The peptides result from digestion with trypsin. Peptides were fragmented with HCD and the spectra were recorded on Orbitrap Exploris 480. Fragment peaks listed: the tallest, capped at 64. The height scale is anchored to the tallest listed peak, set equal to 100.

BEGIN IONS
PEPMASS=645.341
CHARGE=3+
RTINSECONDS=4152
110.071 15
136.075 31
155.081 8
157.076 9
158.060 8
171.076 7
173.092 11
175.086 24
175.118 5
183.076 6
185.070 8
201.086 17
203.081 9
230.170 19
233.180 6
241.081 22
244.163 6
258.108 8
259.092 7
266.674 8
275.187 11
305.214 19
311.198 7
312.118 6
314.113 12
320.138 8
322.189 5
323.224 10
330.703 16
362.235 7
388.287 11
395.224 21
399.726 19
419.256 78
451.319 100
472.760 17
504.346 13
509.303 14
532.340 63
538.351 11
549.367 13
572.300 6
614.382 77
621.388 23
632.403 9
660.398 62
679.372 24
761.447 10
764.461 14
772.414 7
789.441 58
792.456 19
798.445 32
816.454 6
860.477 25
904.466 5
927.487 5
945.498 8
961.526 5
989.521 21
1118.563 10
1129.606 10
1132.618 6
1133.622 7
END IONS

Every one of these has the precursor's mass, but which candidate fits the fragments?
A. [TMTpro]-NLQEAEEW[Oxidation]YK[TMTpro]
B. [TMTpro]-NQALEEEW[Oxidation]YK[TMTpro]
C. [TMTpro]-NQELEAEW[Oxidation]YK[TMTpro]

It is A, [TMTpro]-NLQEAEEW[Oxidation]YK[TMTpro]. b and y ions that find a matching peak: 11 for A, 8 for B and 8 for C.

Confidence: 0.90
Fragment matches: 451.319 = y1 +K[TMTpro] | 614.382 = y2 +Y | 816.454 = y3 +W[Oxidation] | 945.498 = y4 +E | 419.256 = b1 +[TMTpro]-N | 532.340 = b2 +L | 660.398 = b3 +Q | 789.441 = b4 +E | 860.477 = b5 +A | 989.521 = b6 +E | 1118.563 = b7 +E | 798.445 = y3-H2O | 927.487 = y4-H2O | 772.414 = b4-NH3 | 504.346 = a2 | 632.403 = a3 | 761.447 = a4 | 961.526 = a6 | 173.092 = EA-CO internal | 183.076 = EA-H2O internal | 201.086 = EA internal | 241.081 = EE-H2O internal | 258.108 = QE internal | 259.092 = EE internal | 136.075 = Y immonium | 305.214 = whole tag